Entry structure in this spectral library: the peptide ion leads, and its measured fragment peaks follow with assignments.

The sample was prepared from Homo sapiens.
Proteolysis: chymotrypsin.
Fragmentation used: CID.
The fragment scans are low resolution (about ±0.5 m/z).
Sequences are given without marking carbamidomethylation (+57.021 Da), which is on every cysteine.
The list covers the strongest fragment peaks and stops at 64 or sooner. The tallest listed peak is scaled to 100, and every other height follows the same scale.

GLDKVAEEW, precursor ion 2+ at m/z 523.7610
171.1	8	b2
188.1	33	?
189.2	4	?
205.2	42	y1
206.2	7	?
286.2	5	b3
316.2	40	y2-H2O
317.2	11	?
334.2	25	y2
335.2	6	?
342.0	22	?
343.0	4	?
414.3	13	b4
430.5	7	?
444.2	6	?
445.0	24	?
446.1	5	?
463.2	36	y3
464.2	15	y3 iso1
484.5	7	?
492.4	5	?
501.1	23	?
503.8	16	?
506.2	25	?
507.2	6	?
512.4	6	?
513.3	22	b5
514.7	43	precursor-H2O^2
515.4	61	?
518.0	7	?
534.2	10	y4
535.3	6	?
536.4	8	?
584.3	59	b6
585.3	30	b6 iso1
605.2	10	?
611.7	25	?
629.5	21	?
633.3	16	y5
634.3	11	?
636.8	4	?
654.5	7	?
660.8	12	?
663.0	25	?
664.3	5	?
672.3	8	?
680.3	4	?
682.4	6	?
683.5	7	?
713.4	57	b7
714.4	38	?
715.4	7	?
720.1	6	?
754.5	4	?
761.4	7	y6
762.4	4	y6 iso1
787.7	10	?
842.5	100	b8
843.4	78	?
844.5	12	?
876.4	40	y7
877.4	32	?
887.4	5	?
888.4	6	?
Confidence: 99%

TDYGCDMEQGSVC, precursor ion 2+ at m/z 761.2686
278.1	5	y2
422.2	6	y4
542.3	6	?
543.4	14	?
550.3	23	y5
596.2	5	?
597.3	9	b5
613.5	5	?
614.4	6	?
624.4	9	?
625.3	28	?
630.6	17	?
638.3	6	?
640.4	9	?
641.4	18	?
642.4	70	?
650.8	5	?
660.6	5	?
661.5	5	?
663.3	10	?
679.2	27	y6
680.2	4	y6 iso1
686.3	17	?
688.1	6	?
690.1	7	?
702.6	4	?
704.4	5	?
712.2	10	b6
716.4	7	?
717.4	100	?
721.6	5	?
725.3	6	?
729.4	8	?
733.1	5	?
737.9	6	?
738.9	5	?
743.4	34	?
744.4	9	?
746.4	5	?
748.5	6	?
751.7	5	?
752.4	33	precursor-H2O^2
810.3	7	y7
843.3	25	b7
844.3	6	b7 iso1
865.5	10	?
866.1	6	?
876.8	7	?
925.3	11	y8
954.4	5	b8-H2O
972.3	22	b8
973.3	5	b8 iso1
1100.4	19	b9
1142.3	7	y10
1157.4	5	b10
1175.5	6	?
1226.4	5	b11-H2O
1244.4	14	b11
1259.6	12	?
1260.6	12	?
1325.5	13	b12-H2O
1326.5	5	?
1343.5	42	b12
1344.5	10	b12 iso1
Confidence: 99%

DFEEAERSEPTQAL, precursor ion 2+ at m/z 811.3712
529.3	58	y5
530.2	9	y5 iso1
609.3	8	?
629.3	9	?
630.3	22	?
646.3	9	?
651.1	11	?
652.1	8	?
670.3	41	?
671.3	24	?
674.4	21	?
675.4	13	?
680.0	17	?
691.5	9	?
696.4	9	?
701.5	27	?
702.3	14	?
710.5	40	b12^2
719.6	13	?
720.4	18	?
721.5	9	?
726.1	9	?
728.6	26	?
729.4	10	?
736.9	21	?
738.4	37	?
739.9	17	?
742.7	10	?
745.7	67	b13^2 or y7
746.5	22	?
761.5	9	?
773.4	12	?
775.3	11	?
780.0	14	?
781.1	23	?
784.7	11	?
789.1	10	?
790.0	9	?
790.7	8	?
793.5	66	?
794.5	9	?
797.0	10	?
799.3	15	?
802.3	32	precursor-H2O^2
803.1	19	?
856.6	42	?
857.2	9	?
870.3	9	?
872.5	14	?
877.4	10	b7
879.7	9	?
880.8	21	?
881.6	75	?
882.5	11	?
920.5	12	?
931.6	10	?
961.6	11	?
964.4	9	b8
1014.8	14	?
1015.6	9	?
1038.2	10	?
1093.4	100	b9
1094.4	21	b9 iso1
1266.7	12	?
Confidence: 95%

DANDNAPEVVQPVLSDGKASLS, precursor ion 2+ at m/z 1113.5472
584.3	19	b6-NH3
601.3	21	b6
764.4	29	y8
873.5	16	?
877.5	26	y9
878.4	13	y9 iso1
906.0	11	y18^2
917.5	11	?
926.5	21	b9
961.3	15	?
964.2	11	?
980.7	28	?
981.6	14	?
982.6	13	?
991.4	11	?
996.0	16	?
1000.8	16	?
1002.7	48	?
1004.2	19	?
1005.0	20	?
1008.4	30	b10-NH3
1009.4	18	b10-NH3 iso1
1013.7	11	?
1025.4	27	b10
1026.5	20	b10 iso1
1027.6	12	?
1034.7	13	?
1037.4	11	?
1042.8	12	?
1043.7	15	?
1047.8	12	?
1052.3	45	?
1053.2	27	?
1056.5	18	?
1059.7	11	?
1061.3	62	b21^2
1062.3	15	?
1070.3	39	?
1073.6	100	y11
1074.5	47	y11 iso1
1075.4	14	?
1081.2	20	?
1087.6	12	?
1093.9	11	?
1095.8	25	?
1096.7	23	?
1136.5	21	b11-NH3
1137.5	14	b11-NH3 iso1
1153.5	32	b11
1154.5	20	b11 iso1
1184.6	27	y12-NH3
1185.6	18	y12-NH3 iso1
1201.6	35	y12
1202.6	31	y12 iso1
1300.7	18	y13
1301.7	15	y13 iso1
1350.7	12	?
1360.1	12	?
1399.8	12	y14
1462.7	25	b14
1463.7	14	b14 iso1
1625.9	44	y16
1626.8	64	?
1627.8	13	?
Confidence: 99%